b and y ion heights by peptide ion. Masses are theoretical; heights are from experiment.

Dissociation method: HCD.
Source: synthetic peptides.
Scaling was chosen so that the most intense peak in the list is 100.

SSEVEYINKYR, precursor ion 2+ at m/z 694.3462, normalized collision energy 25
175.071  13% b2
175.119  12% y1
304.114  59% b3
338.182  16% y2
403.182  28% b4
428.737  5% y6²⁺
466.277  10% y3
493.259  14% y7²⁺
532.225  21% b5
542.793  54% y8²⁺
580.320  44% y4
607.314  47% y9²⁺
650.830  24% y10²⁺
693.404  49% y5
695.288  14% b6
808.372  7% b7
856.468  78% y6
985.510  100% y7
1050.510  2% b9
1084.579  32% y8
1213.621  10% y9

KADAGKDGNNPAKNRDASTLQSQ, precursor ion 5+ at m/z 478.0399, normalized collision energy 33
147.076  100% y1
200.139  8% b2
234.108  79% y2
315.166  19% b3
343.677  2% b7²⁺
372.188  3% b8²⁺
386.203  7% b4
429.209  10% b9²⁺
443.225  9% b5
475.251  1% y4
486.231  29% b10²⁺
503.252  3% y9²⁺
534.757  6% b11²⁺
551.608  5% b16³⁺
560.273  3% y10²⁺
570.276  10% b12²⁺
571.320  5% b6
575.287  6% b17³⁺
576.299  2% y5
604.298  27% b18³⁺
624.321  9% y11²⁺
634.323  3% b13²⁺
637.980  99% b19³⁺
659.839  2% y12²⁺
663.331  3% y6
675.675  31% b20³⁺
686.347  4% b7
718.361  5% b21³⁺
857.411  6% b9
905.943  3% b18²⁺
956.467  10% b19²⁺
971.454  4% b10
1013.009  3% b20²⁺

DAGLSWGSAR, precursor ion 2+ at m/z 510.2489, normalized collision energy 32
175.119  5% y1
187.071  25% b2
244.093  56% b3
246.156  2% y2
332.164  2% y6²⁺
333.188  3% y3
357.177  5% b4
390.210  30% y4
444.209  3% b5
576.289  36% y5
663.321  100% y6
776.405  8% y7
833.426  29% y8

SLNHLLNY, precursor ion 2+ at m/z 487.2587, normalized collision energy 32
182.081  68% y1
201.123  13% b2
296.124  20% y2
339.700  2% b6²⁺
452.225  62% b4
565.309  100% b5
678.393  59% b6
773.394  6% y6
792.436  24% b7